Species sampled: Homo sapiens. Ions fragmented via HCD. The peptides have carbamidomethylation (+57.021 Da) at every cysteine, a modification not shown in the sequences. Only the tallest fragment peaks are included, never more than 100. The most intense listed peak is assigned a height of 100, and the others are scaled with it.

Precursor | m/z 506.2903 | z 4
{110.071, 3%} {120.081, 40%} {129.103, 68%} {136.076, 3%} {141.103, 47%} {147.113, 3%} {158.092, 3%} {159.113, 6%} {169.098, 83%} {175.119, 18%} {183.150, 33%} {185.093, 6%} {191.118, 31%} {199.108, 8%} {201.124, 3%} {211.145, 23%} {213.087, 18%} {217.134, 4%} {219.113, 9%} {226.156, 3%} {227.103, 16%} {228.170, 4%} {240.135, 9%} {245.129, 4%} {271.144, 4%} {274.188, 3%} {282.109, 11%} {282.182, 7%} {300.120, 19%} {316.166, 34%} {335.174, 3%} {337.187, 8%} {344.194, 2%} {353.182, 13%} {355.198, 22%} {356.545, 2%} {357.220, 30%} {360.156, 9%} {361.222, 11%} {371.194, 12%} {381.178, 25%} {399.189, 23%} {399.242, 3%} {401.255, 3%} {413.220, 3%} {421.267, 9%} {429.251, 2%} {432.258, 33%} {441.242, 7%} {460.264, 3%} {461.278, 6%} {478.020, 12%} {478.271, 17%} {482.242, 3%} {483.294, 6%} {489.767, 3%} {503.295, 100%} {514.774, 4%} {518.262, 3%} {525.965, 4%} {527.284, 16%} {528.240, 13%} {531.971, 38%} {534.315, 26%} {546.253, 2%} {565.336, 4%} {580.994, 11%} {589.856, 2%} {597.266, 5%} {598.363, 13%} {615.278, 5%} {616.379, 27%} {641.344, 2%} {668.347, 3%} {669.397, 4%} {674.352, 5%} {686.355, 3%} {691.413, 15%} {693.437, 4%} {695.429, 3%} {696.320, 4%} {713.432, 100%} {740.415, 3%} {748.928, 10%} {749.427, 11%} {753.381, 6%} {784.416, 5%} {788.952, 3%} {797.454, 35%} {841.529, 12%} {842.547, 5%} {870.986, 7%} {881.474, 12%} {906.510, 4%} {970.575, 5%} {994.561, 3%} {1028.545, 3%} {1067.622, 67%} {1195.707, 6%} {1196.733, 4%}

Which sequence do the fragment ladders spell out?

The precursor m/z of 506.2903 at charge 4+ translates to a neutral mass of 2021.132 Da.

y series from the C-terminal end, starting value H2O + H+ (19.018):
y1 175.119: +156.101 = R
y2 274.188: +99.069 = V
y3 361.222: +87.034 = S
y4 432.258: +71.036 = A
y5 503.295: +71.037 = A
y6 616.379: +113.084 = L/I
y7 713.432: +97.053 = P
y8 841.529: +128.097 = K
y9 970.575: +129.046 = E
y10 1067.622: +97.047 = P
Subtracting the last y ion from MH+: 954.52 = residues left unassigned

b series read N-terminus first; origin at a proton (1.007):
b2 211.145: +210.138 = possibly L/I + P
b3 282.182: +71.037 = A
b4 429.251: +147.069 = F

b 429.251 plus y 1067.622 differs from the neutral mass plus two protons by 526.27 = residues left unassigned

What the steps support is <210.138>AF<526.27>PEKPLAASVR; they leave the rest open. Any L could be I.

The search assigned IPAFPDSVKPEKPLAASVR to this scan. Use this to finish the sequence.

IP weighs 210.137, for the gap of 210.138.
PDSVK weighs 526.275, for the gap of 526.27.
Its calculated mass is 2021.131 Da, and the precursor gives 2021.132.

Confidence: secure, 99%
Fragment ions: 713.432 y7, 503.295 y5, 169.098 internal-PA, 1067.622 y10, 141.103 internal-PA-CO, 120.081 immonium F, 531.971 y15³⁺, 797.454 y15²⁺, 316.166 internal-PAF, 183.150 a2, 432.258 y4, 191.118 internal-AF-CO, 357.220 y7²⁺, 616.379 y6, 534.315 y10²⁺, 211.145 b2, 399.189 internal-PDSV, 355.198 internal-KPE, 300.120 internal-PDS, 175.119 y1, 213.087 internal-PD, 478.271 b9²⁺, 227.103 internal-PE, 527.284 internal-PDSVK, 691.413 y13²⁺, 598.363 y11²⁺, 841.529 y8, 478.020 y18⁴⁺, 361.222 y3, 749.427 y14²⁺ iso1, 282.109 internal-PDS-H2O, 580.994 y16³⁺, 748.928 y14²⁺, 421.267 y8²⁺, 360.156 internal-FPD, 219.113 internal-AF, 199.108 internal-PE-CO, 337.187 internal-KPE-H2O, 282.182 b3, 870.986 y16²⁺, 483.294 internal-KPEK, 185.093 internal-PD-CO, 461.278 y13³⁺, 615.278 internal-PAFPDS, 970.575 y9, 217.134 internal-FP-CO, 906.510 y17²⁺, 245.129 internal-FP, 565.336 internal-PEKPL, 228.170 internal-VK, 413.220 internal-PAFP, 274.188 y2, 740.415 y14-NH3²⁺, 401.255 a4, 399.242 y11³⁺, 158.092 y1-NH3, 226.156 internal-KP, 356.545 y10³⁺, 429.251 b4, 344.194 y3-NH3, 589.856 y11-NH3²⁺